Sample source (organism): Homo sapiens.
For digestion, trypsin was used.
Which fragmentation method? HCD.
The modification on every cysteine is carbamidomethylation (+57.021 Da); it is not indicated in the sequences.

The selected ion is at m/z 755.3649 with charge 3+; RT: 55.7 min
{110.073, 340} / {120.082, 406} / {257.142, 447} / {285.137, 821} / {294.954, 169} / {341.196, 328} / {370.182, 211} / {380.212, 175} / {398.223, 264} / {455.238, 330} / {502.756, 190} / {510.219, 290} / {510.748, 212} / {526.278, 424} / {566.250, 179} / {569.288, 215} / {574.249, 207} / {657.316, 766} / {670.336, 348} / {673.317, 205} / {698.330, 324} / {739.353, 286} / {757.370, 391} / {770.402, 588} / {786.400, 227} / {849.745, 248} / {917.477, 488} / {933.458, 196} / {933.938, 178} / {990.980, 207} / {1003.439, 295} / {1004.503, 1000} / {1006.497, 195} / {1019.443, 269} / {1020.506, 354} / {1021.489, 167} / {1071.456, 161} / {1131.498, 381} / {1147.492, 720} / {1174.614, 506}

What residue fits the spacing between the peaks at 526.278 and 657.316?
The gap comes to 131.038. The residue that fits is methionine (M), residue mass 131.040.

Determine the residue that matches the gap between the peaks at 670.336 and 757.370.
The spacing of 87.034 matches serine (S), whose residue mass is 87.032.

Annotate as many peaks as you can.
110.073	imm H
120.082	imm F
257.142	a2
285.137	b2
341.196	y3
370.182	b7-H2O++
380.212	b3-H2O
398.223	b3
455.238	b4
502.756	y9++
510.219	b9++
526.278	y5
569.288	b5
574.249	b11++
657.316	y6
670.336	b6
739.353	b7-H2O
757.370	b7
770.402	y7
917.477	y8
933.938	y18++
1004.503	y9
1019.443	b9
1147.492	b11
1174.614	y11

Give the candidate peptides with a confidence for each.
HFIGNTSM(+15.99)DAGLSFIMANHGK
Match probability: 0.99

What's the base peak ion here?
The peak at m/z 1004.503 comes from y9, that is, the last 9 residues (SFIMANHGK), charge 1+.